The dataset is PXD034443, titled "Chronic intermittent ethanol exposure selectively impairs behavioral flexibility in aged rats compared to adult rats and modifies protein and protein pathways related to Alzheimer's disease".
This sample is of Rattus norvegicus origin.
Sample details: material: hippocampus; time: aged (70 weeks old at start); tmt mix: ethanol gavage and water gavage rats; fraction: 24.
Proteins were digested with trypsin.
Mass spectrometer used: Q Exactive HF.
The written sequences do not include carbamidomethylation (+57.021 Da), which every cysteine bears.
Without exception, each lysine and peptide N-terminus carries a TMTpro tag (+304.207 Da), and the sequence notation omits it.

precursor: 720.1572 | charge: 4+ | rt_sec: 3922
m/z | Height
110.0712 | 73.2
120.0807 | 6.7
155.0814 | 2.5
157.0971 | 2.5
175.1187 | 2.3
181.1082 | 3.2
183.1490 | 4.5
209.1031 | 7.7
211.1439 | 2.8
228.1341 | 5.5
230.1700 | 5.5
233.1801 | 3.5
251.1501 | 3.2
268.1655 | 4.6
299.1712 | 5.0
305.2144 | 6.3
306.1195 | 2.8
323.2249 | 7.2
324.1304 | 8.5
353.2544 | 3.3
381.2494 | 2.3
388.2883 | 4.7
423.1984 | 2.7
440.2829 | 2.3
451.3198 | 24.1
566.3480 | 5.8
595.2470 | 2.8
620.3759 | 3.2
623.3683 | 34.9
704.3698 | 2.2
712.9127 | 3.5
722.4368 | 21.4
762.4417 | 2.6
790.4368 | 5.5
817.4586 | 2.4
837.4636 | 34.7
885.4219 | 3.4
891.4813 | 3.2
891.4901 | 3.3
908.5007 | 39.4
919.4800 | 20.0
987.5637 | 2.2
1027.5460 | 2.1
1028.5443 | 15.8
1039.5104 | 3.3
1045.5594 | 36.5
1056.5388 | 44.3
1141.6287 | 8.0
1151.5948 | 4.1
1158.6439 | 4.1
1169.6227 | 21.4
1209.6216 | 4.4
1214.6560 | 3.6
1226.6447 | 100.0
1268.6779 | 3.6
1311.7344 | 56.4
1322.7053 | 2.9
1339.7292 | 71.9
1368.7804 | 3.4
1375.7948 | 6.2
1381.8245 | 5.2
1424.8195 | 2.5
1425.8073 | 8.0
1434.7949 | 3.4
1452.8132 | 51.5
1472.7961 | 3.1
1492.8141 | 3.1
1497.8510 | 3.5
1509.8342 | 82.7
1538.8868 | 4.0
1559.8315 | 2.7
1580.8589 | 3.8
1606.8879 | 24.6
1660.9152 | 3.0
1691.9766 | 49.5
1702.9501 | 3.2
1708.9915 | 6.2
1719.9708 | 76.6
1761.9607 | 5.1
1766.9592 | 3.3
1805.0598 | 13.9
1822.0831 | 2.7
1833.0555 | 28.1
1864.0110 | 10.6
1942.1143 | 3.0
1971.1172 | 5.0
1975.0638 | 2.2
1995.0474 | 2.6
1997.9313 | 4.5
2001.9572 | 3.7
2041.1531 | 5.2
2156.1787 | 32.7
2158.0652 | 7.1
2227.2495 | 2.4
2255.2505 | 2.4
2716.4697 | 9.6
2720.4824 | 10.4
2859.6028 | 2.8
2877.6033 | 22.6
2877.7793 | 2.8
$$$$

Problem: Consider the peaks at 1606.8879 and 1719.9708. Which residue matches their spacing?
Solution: It works out to 113.0829, which fits leucine or isoleucine (L/I) (residue mass 113.0841).

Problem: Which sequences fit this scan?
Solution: {"RAEEEHLGILGPLIHADVGDK": "almost certain"}

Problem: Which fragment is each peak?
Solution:
451.3198: y1
566.3480: y2
623.3683: y3
722.4368: y4
837.4636: y5
908.5007: y6
1045.5594: y7
1158.6439: y8
1368.7804: y10
1425.8073: y11
1538.8868: y12
1708.9915: y14
1822.0831: y15
790.4368: b4
919.4800: b5
1056.5388: b6
1169.6227: b7
1226.6447: b8
1339.7292: b9
1452.8132: b10
1509.8342: b11
1606.8879: b12
1719.9708: b13
1833.0555: b14
2041.1531: b16
2156.1787: b17
2255.2505: b18
891.4813: y6-NH3
1027.5460: y7-H2O
1691.9766: y14-NH3
1805.0598: y15-NH3
1942.1143: y16-NH3
1039.5104: b6-NH3
1209.6216: b8-NH3
1322.7053: b9-NH3
1434.7949: b10-H2O
1492.8141: b11-NH3
1702.9501: b13-NH3
762.4417: a4
1028.5443: a6
1141.6287: a7
1311.7344: a9
1424.8195: a10
2227.2495: a18
2877.6033: prec
155.0814: internal GP
157.0971: internal VG
181.1082: internal HA-CO
183.1490: internal PL-CO
209.1031: internal HA
211.1439: internal PL
251.1501: internal HL
268.1655: internal LGP
324.1304: internal HAD
381.2494: internal ILGP
423.1984: internal HADV
110.0712: immonium H
305.2144: whole tag

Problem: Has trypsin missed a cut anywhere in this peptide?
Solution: Yes; the enzyme missed 1, after R1.

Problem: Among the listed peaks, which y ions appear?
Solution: y1, y2, y3, y4, y5, y6, y7, y8, y10, y11, y12, y14 and y15.